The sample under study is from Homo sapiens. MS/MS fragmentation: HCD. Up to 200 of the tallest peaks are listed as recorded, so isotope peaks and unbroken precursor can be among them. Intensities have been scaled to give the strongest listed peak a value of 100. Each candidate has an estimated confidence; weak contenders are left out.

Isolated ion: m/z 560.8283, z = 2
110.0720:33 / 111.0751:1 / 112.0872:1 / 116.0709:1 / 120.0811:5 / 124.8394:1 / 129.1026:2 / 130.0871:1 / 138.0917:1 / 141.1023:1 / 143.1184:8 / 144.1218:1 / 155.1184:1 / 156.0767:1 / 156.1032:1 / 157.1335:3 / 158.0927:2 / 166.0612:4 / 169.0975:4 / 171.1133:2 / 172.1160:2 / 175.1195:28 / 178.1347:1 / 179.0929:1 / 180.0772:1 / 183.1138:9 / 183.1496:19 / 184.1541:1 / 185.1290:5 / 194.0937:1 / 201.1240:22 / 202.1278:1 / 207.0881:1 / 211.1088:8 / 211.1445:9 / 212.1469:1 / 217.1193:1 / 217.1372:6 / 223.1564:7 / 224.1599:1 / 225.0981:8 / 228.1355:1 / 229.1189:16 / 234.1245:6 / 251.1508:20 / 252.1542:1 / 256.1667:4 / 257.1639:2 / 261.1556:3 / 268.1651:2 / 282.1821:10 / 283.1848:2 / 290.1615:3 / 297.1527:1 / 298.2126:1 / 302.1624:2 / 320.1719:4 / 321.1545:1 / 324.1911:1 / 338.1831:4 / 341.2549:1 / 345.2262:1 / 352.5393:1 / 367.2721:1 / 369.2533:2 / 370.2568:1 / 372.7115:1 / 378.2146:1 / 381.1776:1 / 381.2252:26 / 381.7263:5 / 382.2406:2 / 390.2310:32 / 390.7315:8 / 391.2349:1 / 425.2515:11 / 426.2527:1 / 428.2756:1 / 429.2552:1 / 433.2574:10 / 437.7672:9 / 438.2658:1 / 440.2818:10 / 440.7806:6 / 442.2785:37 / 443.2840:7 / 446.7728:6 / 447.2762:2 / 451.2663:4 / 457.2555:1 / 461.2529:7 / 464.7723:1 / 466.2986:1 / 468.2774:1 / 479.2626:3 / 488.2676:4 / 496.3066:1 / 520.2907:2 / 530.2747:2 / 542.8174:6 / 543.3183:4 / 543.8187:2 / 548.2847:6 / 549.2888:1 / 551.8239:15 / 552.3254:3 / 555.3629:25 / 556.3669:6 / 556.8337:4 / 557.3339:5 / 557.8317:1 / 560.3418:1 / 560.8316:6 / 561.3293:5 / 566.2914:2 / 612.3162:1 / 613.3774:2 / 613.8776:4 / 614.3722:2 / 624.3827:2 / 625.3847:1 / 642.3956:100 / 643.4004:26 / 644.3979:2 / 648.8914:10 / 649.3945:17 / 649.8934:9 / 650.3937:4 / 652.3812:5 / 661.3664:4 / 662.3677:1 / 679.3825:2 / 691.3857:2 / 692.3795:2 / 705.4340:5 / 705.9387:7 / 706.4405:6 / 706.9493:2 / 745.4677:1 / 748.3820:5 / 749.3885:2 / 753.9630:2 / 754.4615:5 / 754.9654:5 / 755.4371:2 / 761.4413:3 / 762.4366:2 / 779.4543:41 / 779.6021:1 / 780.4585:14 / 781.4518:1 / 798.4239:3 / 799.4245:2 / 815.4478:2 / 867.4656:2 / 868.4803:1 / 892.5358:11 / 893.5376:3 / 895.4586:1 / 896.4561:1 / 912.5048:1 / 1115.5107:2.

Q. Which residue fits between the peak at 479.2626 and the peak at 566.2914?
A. Observed difference: 87.0288. Matching residue: serine (S). Residue mass: 87.0320.

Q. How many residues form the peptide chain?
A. The peptide has 10 residues.

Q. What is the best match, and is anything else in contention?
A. EVLHSLPAVR (0.99)

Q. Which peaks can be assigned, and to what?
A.
- 110.0720: imm H
- 111.0751: imm H isotope
- 112.0872: imm R-NH3
- 141.1023: int. PA-CO
- 143.1184: int. AV-CO
- 144.1218: int. AV-CO isotope
- 158.0927: y1-NH3+
- 169.0975: int. PA
- 171.1133: int. AV
- 175.1195: y1+
- 183.1496: int. LP-CO
- 184.1541: int. LP-CO isotope
- 201.1240: a2+
- 202.1278: a2+ isotope
- 207.0881: int. HS-H2O
- 211.1088: b2-H2O+
- 211.1445: int. LP
- 212.1469: int. LP isotope
- 223.1564: int. LH-CO
- 224.1599: int. LH-CO isotope
- 225.0981: int. HS
- 229.1189: b2+
- 251.1508: int. LH
- 252.1542: int. LH isotope
- 257.1639: y2-NH3+
- 268.1651: int. PAV
- 282.1821: int. LPA
- 283.1848: int. LPA isotope
- 320.1719: int. LHS-H2O
- 324.1911: b3-H2O+
- 338.1831: int. LHS
- 345.2262: y3+
- 381.2252: y7-H2O++
- 381.7263: y7-H2O++ isotope
- 390.2310: y7++
- 390.7315: y7++ isotope
- 391.2349: y7++ 2nd isotope
- 425.2515: y4-NH3+
- 426.2527: y4-NH3+ isotope
- 437.7672: y8-H2O++
- 438.2658: y8-H2O++ isotope
- 442.2785: y4+
- 443.2840: y4+ isotope
- 446.7728: y8++
- 447.2762: y8++ isotope
- 451.2663: a4+
- 461.2529: b4-H2O+
- 464.7723: b9-H2O++
- 479.2626: b4+
- 496.3066: y9++
- 548.2847: b5-H2O+
- 549.2888: b5-H2O+ isotope
- 551.8239: precursor-H2O++
- 552.3254: precursor-H2O++ isotope
- 555.3629: y5+
- 556.3669: y5+ isotope
- 560.8316: precursor++
- 561.3293: precursor++ isotope
- 566.2914: b5+
- 624.3827: y6-H2O+
- 625.3847: y6-H2O+ isotope
- 642.3956: y6+
- 643.4004: y6+ isotope
- 644.3979: y6+ 2nd isotope
- 661.3664: b6-H2O+
- 662.3677: b6-H2O+ isotope
- 679.3825: b6+
- 761.4413: y7-H2O+
- 779.4543: y7+
- 780.4585: y7+ isotope
- 892.5358: y8+
- 893.5376: y8+ isotope